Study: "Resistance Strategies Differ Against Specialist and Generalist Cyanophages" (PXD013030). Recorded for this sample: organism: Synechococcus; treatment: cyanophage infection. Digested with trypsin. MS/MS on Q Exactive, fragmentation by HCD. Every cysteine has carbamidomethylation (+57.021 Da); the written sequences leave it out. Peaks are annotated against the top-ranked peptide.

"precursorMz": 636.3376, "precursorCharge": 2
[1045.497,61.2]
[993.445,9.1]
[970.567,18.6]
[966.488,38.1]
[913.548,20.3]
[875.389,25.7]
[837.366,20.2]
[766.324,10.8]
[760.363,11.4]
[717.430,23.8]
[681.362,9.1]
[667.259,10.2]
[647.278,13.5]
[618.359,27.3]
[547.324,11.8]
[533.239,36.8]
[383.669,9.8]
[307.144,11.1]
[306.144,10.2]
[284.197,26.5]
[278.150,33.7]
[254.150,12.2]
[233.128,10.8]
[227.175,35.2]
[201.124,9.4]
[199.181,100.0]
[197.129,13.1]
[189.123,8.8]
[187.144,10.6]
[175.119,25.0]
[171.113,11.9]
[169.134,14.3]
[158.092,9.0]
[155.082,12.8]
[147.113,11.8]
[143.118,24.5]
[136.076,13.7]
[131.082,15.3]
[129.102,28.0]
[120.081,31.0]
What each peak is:
mz,ion
147.113,y1 +K
307.144,y2 +C
533.239,y4 +PE
647.278,y5 +N
760.363,y6 +I
875.389,y7 +D
1045.497,y9 +GI
227.175,b2 +II
284.197,b3 +G
129.102,y1-H2O
199.181,a2
ID: IIGIDINPECK, 99%
PTMs: only the fixed ones
Elemental formula: C55H94N14O18S
Calculated mass: 1270.6591 Da
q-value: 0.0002
Likely also present: HTNPCGVAVGPVVASALTR [z=3] - y1 175.119, y6 618.359, b6 667.259, y7 717.430, b8 837.366, y9 913.548, y10 970.567